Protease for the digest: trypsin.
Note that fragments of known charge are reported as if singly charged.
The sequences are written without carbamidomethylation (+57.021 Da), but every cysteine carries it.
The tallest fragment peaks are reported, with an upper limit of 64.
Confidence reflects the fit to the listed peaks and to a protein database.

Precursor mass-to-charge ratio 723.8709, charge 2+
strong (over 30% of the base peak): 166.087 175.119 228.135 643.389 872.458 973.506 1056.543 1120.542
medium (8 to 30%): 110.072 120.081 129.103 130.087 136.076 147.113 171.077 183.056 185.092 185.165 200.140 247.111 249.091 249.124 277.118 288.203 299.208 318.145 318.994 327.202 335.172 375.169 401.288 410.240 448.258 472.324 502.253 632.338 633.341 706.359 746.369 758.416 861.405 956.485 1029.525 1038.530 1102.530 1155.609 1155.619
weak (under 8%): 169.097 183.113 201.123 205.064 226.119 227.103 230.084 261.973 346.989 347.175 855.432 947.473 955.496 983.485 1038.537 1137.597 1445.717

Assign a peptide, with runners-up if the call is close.
GGIVM(ox)TNDGNAILR [very strong]

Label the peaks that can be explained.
[(175.119, "y1"), (288.203, "y2"), (401.288, "y3"), (472.324, "y4"), (643.389, "y6"), (758.416, "y7"), (872.458, "y8"), (973.506, "y9"), (1120.542, "y10"), (228.135, "b3"), (327.202, "b4"), (855.432, "y8-NH3"), (955.496, "y9-H2O"), (956.485, "y9-NH3"), (1056.543, "y10-CH4SO"), (1102.530, "y10-H2O"), (1155.609, "y11-CH4SO"), (410.240, "b5-CH4SO"), (200.140, "a3"), (299.208, "a4"), (247.111, "internal VM(ox)"), (249.091, "internal M(ox)T")]

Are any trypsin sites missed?
None present.

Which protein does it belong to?
T-complex protein 1 subunit gamma (LOC118274007, A0A2H1VVJ7, Spodoptera frugiperda), residues 55 to 68 (shared; other genes: 1).